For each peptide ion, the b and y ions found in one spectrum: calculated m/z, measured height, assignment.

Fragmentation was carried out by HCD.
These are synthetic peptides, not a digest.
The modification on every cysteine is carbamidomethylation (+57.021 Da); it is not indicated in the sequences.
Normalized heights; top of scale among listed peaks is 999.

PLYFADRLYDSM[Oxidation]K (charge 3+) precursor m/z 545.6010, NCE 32
147.113 270 y1
211.144 739 b2
294.148 80 y2
374.207 120 b3
381.180 350 y3
464.731 80 y7++
488.766 20 b8++
496.207 80 y4
521.276 20 b4
522.245 20 y8++
557.763 120 y9++
592.313 20 b5
627.811 70 b10++
631.298 410 y10++
659.271 40 y5
671.327 30 b11++
712.829 999 y11++
769.371 440 y12++
772.355 30 y6
928.456 30 y7
1114.520 90 y9
1261.588 40 y10

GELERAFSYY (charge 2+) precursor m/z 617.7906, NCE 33
182.081 949 y1
187.071 200 b2
300.155 40 b3
345.145 350 y2
429.198 20 b4
432.177 20 y3
445.722 20 b8++
585.299 170 b5
656.336 150 b6
803.405 430 b7
806.383 140 y6
890.437 999 b8
935.426 250 y7
1048.510 360 y8
1053.500 669 b9

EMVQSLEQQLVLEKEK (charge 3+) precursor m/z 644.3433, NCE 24
147.113 80 y1
261.090 170 b2
267.150 10 y4++
276.155 10 y2
360.159 30 b3
373.226 20 y6++
404.250 30 y3
533.293 30 y4
557.827 50 y9++
622.348 240 y10++
646.377 80 y5
678.890 210 y11++
722.406 999 y12++
745.445 50 y6
786.436 629 y13++
828.437 20 b14++
835.970 440 y14++
858.529 30 y7
892.959 10 b15++
901.490 40 y15++
945.435 10 b8
986.588 20 y8
1243.689 10 y10